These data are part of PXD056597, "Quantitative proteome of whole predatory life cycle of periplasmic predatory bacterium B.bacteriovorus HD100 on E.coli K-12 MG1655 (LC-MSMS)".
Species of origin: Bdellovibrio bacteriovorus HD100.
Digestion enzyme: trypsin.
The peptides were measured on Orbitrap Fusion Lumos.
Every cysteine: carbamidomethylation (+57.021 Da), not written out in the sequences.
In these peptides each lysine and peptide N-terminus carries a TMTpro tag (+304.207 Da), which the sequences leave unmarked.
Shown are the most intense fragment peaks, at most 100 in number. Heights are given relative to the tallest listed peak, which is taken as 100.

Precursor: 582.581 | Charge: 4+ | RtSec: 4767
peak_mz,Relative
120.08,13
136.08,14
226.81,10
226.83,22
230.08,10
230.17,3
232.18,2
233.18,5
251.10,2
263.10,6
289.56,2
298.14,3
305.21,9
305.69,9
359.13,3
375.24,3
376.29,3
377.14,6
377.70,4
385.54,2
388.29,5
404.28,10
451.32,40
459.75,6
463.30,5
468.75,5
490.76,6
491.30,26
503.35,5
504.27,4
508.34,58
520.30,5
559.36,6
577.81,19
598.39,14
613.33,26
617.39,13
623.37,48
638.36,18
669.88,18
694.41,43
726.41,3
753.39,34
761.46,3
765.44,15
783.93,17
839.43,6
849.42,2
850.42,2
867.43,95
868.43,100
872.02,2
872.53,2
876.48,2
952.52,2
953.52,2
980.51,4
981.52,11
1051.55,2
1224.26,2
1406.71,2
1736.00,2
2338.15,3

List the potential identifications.
VGGHRLDDAIIDYFK
Conf.: almost certain, 99%

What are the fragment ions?
120.08 F immonium, 136.08 Y immonium, 305.21 whole tag, 376.29 a1+, 385.54 b8+++, 404.28 b1+, 451.32 y1+, 520.30 b7++, 577.81 b8++, 598.39 y2+, 613.33 b9++, 669.88 b10++, 726.41 b11++, 761.46 y3+, 783.93 b12++, 876.48 y4+